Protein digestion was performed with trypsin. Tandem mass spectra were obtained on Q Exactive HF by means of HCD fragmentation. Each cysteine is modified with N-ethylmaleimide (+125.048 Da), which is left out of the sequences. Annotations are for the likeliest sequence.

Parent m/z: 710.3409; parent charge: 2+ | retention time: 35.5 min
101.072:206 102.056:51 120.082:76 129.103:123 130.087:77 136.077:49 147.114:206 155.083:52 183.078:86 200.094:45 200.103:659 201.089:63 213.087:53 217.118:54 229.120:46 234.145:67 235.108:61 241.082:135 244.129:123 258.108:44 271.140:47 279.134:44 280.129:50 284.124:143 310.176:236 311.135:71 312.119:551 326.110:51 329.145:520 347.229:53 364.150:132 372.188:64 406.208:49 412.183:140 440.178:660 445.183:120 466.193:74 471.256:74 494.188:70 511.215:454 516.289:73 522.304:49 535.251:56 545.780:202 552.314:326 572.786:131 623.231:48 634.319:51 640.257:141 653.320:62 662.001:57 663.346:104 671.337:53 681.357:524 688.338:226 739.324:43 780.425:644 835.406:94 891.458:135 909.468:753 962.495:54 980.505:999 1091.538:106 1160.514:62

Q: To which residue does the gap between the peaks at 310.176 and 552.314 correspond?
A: Here the gap is 242.138, a match for lysine (K) with a diglycine remnant of ubiquitin with its residue mass of 242.138.

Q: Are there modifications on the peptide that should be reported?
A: Yes, specifically cyclisation to pyroglutamate on the N-terminus and a diglycine remnant of ubiquitin on K9.

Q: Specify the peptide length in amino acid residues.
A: Peptide length = 11 residues.

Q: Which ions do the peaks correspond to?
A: y1 (147.114), y2 (310.176), y3 (552.314), y4 (681.357), y5 (780.425), y6 (909.468), y7 (980.505), b2 (241.082), b3 (312.119), b4 (440.178), b5 (511.215), b6 (640.257), b7 (739.324), y1-H2O (129.103), y1-NH3 (130.087), y4-H2O (663.346), y6-H2O (891.458), y7-H2O (962.495), y8-NH3 (1091.538), y8-H2O^2+ (545.780), b5-NH3 (494.188), b6-NH3 (623.231), a2 (213.087), a3 (284.124), a4 (412.183), int. EA-H2O (183.078), int. AQ (200.103), int. EA (201.089), int. EV (229.120), int. AQA (271.140), int. EAQ-H2O (311.135), int. EAQ (329.145), int. EK[+114.0429] (372.188), int. K[+114.0429]Y (406.208), int. VEK[+114.0429] (471.256), int. EK[+114.0429]Y (535.251), int. VEK[+114.0429]Y (634.319), imm Q (101.072), imm E (102.056), imm Y (136.077)

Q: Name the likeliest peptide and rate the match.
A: [-17.0265]-QEAQAEVEK[+114.0429]YK [99%]

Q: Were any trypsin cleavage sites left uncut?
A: Zero missed sites.